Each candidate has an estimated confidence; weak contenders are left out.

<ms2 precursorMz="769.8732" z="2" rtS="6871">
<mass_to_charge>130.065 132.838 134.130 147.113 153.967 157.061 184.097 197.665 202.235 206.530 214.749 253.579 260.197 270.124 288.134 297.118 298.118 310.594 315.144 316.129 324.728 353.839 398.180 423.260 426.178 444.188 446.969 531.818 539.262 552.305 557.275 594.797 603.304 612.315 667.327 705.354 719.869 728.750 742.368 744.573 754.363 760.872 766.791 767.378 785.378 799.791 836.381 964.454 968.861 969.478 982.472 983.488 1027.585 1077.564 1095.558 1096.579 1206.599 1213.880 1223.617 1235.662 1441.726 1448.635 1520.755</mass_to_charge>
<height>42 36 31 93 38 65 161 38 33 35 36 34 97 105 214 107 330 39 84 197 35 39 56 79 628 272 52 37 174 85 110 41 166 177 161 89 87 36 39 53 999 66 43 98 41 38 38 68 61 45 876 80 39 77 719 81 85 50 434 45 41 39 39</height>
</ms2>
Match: EWQLK(succ)SDEYLK [very strong, 99%]
Modifications: succinylation on K5
Molecular formula: C70H103N15O24
Monoisotopic mass: 1537.7300 Da
Matched intensity: 76%
Observed mass: 1537.732 Da
Annotated peaks: y1 (147.113) | y2 (260.197) | a2 (288.134) | b2-H2O (298.118) | internal WQ (315.144) | b2 (316.129) | y3 (423.260) | b3-H2O (426.178) | b3 (444.188) | b4-H2O (539.262) | y4 (552.305) | b4 (557.275) | y9-H2O++ (603.304) | y9++ (612.315) | y5 (667.327) | y10++ (705.354) | y6 (754.363) | precursor-H2O++ (760.872) | b5-H2O (767.378) | b5 (785.378) | y7-H2O (964.454) | y7 (982.472) | y8 (1095.558) | y9-NH3 (1206.599) | y9 (1223.617)

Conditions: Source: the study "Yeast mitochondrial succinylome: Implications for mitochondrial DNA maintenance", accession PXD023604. Organism: Saccharomyces cerevisiae. Conditions of this sample: material: mitochondria (mitoplasts); genotype: wild type; extract: anti-succinyllysine enrichment. Enzyme used for proteolysis: trypsin. Measured on LTQ Orbitrap Elite (HCD).